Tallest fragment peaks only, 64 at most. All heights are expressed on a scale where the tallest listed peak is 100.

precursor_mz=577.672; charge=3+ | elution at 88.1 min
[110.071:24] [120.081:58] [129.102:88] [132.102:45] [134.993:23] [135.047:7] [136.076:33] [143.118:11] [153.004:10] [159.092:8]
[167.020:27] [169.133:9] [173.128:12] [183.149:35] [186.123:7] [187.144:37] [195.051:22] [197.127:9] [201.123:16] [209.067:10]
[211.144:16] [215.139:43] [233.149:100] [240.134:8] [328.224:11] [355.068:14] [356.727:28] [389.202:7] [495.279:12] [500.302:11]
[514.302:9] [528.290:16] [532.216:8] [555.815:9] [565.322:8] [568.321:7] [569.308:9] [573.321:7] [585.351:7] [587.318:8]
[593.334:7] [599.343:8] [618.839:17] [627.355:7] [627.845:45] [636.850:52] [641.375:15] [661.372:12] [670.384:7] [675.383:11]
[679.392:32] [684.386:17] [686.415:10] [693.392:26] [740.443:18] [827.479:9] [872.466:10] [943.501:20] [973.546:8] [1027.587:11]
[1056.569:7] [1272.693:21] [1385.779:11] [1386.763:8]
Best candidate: RAGKDLVSSLTSGLLTI (confidence 99%)
PTMs: none | Molecular formula: C75H135N21O25 | Calculated mass: 1729.9938 Da | Intensity explained: 42% | Backbone bonds with an ion: 9 of 16 | Protein: ATP-citrate synthase (ACLY, P53396) | Residues: 915-931 | Species: Homo sapiens | Neutral mass: 1729.994 Da | Order taken from the database: R1-D5, S9-L10, T11-G13
Peak identities: 132.102 [y1]; 173.128 [internal SL-CO]; 186.123 [internal GK]; 201.123 [internal SL]; 215.139 [y2-H2O]; 233.149 [y2]; 328.224 [y3-H2O]; 389.202 [internal SSLT]; 514.302 [b10 2+]; 528.290 [b5]; 555.815 [b11-H2O 2+]; 627.845 [b13-H2O 2+]; 636.850 [b13 2+]; 641.375 [b6]; 684.386 [b14-H2O 2+]; 686.415 [y7-H2O]; 693.392 [b14 2+]; 740.443 [b7]; 827.479 [b8]; 1027.587 [b10]; 1272.693 [b13]; 1385.779 [b14]

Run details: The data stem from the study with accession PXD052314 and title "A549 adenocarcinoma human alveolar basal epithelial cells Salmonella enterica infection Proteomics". Organisms in this study: Escherichia coli and Homo sapiens. Recorded for this sample: strain: A549; material: cells. Note that the peptides were measured with no protease digestion. Instrument: Orbitrap Exploris 480 (fragmentation by HCD).